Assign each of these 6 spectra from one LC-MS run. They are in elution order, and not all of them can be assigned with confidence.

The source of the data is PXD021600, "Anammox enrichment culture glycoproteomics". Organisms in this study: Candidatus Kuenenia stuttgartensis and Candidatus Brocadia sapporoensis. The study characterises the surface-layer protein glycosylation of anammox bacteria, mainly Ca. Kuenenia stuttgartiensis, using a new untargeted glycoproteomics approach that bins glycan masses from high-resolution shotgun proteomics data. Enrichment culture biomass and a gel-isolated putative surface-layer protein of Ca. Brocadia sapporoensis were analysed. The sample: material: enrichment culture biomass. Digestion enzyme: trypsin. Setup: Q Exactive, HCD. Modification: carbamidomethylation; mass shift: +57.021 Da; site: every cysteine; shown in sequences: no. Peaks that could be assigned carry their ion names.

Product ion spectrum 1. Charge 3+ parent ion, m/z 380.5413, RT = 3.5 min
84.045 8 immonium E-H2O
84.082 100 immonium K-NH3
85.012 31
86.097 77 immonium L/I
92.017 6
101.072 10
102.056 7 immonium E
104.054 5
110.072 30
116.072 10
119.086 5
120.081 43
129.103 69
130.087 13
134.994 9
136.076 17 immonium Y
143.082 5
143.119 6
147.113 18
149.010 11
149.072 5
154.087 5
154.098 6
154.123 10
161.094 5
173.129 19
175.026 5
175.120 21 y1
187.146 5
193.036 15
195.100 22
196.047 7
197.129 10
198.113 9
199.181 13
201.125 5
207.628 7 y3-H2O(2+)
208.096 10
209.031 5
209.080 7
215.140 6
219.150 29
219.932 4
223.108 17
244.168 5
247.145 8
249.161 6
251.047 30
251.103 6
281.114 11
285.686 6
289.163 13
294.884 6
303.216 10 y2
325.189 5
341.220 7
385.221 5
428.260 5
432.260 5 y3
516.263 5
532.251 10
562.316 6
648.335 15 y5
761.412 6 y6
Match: KSYISEEKR
Certainty: 75%
Lower-ranked matches: other 25%
Precursor neutral mass: 1138.602 Da

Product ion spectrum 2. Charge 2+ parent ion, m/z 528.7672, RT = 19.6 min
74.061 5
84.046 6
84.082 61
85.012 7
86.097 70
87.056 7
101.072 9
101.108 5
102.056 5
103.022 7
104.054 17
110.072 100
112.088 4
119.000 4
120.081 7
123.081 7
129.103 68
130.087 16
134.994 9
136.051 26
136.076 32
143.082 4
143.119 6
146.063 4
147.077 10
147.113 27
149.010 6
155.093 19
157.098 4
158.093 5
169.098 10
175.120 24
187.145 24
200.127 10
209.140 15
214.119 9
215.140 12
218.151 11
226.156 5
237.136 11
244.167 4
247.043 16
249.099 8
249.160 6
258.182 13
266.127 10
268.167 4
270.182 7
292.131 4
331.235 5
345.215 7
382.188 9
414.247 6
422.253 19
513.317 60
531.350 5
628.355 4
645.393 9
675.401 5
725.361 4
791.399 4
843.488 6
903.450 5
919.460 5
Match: no confident match
Precursor neutral mass: 1055.520 Da

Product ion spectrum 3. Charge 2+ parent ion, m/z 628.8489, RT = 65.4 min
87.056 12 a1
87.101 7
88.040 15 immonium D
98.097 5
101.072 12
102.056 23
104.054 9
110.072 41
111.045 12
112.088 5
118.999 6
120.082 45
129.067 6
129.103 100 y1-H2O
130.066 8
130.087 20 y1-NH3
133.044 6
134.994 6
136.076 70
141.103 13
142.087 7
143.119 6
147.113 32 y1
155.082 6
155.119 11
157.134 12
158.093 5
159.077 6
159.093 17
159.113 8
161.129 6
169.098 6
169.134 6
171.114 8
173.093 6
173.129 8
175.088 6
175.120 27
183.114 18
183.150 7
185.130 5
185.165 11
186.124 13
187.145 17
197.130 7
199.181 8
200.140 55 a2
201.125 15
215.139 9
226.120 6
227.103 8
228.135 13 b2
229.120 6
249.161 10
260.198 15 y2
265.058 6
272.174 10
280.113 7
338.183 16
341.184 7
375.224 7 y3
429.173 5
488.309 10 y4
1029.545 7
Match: NLGDNAAIIDLK
Certainty: 85%
Lower-ranked matches: other 15%
Modified residues: none
Chemical formula: C54H93N15O19
Monoisotopic mass: 1255.6772 Da
Bonds covered: 5 of 11
Precursor neutral mass: 1255.683 Da

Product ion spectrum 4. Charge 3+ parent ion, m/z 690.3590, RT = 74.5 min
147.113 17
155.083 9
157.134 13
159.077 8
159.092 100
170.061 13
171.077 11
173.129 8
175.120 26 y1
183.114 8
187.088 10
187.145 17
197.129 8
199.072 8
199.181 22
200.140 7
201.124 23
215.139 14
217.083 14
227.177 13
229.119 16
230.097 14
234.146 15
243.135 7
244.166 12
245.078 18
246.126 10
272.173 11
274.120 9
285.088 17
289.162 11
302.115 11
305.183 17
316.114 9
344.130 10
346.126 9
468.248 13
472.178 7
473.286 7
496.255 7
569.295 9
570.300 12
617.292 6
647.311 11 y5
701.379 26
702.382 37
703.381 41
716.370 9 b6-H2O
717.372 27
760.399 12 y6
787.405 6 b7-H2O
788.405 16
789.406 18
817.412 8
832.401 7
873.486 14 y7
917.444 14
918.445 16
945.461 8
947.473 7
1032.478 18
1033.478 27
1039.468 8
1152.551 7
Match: FKEISEAYEVLIDDNKR
Certainty: 85%
Lower-ranked matches: other 15%
Modified residues: none
Chemical formula: C92H145N23O31
Monoisotopic mass: 2068.0477 Da
Bonds covered: 4 of 16
Species: Kuenenia stuttgartiensis
Precursor neutral mass: 2068.055 Da

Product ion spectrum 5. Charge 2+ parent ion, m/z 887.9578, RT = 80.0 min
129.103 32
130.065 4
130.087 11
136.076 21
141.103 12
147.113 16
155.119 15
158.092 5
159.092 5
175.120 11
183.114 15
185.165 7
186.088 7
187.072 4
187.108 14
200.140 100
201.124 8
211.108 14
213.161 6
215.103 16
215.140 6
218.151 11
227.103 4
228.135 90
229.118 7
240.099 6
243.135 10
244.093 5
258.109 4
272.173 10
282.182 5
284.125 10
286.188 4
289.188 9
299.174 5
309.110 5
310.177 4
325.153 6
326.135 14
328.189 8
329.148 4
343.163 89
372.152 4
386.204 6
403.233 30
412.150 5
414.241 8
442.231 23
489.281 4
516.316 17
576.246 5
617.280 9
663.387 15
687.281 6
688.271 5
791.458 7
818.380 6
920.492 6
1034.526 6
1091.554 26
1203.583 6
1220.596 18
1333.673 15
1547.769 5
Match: no confident match
Precursor neutral mass: 1773.901 Da

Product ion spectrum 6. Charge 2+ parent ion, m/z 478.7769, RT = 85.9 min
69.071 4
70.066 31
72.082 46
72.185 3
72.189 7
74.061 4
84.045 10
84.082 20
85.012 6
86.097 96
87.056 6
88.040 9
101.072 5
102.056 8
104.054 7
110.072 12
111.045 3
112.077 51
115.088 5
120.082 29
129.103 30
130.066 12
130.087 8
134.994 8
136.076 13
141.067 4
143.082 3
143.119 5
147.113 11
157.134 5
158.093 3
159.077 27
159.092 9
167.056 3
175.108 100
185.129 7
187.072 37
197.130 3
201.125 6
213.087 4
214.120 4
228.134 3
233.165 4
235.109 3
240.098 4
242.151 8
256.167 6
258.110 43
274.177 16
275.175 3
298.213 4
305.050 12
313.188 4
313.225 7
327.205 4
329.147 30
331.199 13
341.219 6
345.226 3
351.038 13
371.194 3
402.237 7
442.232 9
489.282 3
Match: unknown
Precursor neutral mass: 955.539 Da